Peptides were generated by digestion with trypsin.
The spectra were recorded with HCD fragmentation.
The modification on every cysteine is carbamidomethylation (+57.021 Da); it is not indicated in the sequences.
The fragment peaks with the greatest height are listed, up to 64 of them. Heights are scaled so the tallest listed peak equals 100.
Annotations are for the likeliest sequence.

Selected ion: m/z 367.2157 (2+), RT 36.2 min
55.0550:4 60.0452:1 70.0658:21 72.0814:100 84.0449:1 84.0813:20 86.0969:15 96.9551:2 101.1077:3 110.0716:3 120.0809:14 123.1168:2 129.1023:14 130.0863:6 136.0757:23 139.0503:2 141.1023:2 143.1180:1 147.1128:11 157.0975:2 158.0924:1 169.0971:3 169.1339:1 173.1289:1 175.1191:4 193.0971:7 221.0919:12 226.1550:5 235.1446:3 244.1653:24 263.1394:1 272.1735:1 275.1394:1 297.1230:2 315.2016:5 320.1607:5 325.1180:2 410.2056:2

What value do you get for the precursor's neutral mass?
732.417 Da, obtained as 2 × (m/z − 1.00728).

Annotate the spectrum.
147.1128,y1
244.1653,y2
315.2016,y3
157.0975,b2
320.1607,b3
130.0863,y1-NH3
226.1550,y2-H2O
129.1023,a2
141.1023,internal AP-CO
169.0971,internal AP
193.0971,internal GY-CO
221.0919,internal GY
235.1446,internal YV-CO
263.1394,internal YV
70.0658,immonium P
72.0814,immonium V
84.0813,immonium K-NH3
101.1077,immonium K
136.0757,immonium Y

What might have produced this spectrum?
VGYVAPK
P(correct): 95%
Competing matches: none